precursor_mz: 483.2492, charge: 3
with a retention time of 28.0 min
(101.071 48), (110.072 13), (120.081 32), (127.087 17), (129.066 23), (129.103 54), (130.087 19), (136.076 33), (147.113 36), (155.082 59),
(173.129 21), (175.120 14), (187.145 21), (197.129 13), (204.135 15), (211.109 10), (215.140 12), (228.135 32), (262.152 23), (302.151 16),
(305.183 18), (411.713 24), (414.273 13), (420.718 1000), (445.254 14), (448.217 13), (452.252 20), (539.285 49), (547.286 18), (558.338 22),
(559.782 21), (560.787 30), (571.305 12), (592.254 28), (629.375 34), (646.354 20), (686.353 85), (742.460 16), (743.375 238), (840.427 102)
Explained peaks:
y(1) +R	175.120
y(2) +S	262.152
y(4) +AD	448.217
y(5) +V	547.286
y(6) +V	646.354
b(5)	592.254
imm H	110.072
imm Y	136.076
Best candidate: GHAYYPIVVADSR, 0.90
PTMs: none
Chemical formula: C66H98N18O19
Calculated monoisotopic mass: 1446.7256 Da
Precursor mass error: +0.1 ppm
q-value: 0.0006

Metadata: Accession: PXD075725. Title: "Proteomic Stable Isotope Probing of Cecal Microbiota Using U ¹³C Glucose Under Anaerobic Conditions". The sample: organism: mouse cecal microbiota; treatment: 100% U-13C glucose labelling; medium: deoxygenated M9 medium with 0.3 g/L sodium thioglycolate; setting: anaerobic incubation. Enzymatic digestion was performed using trypsin. Which instrument and fragmentation? Orbitrap Fusion Lumos and HCD.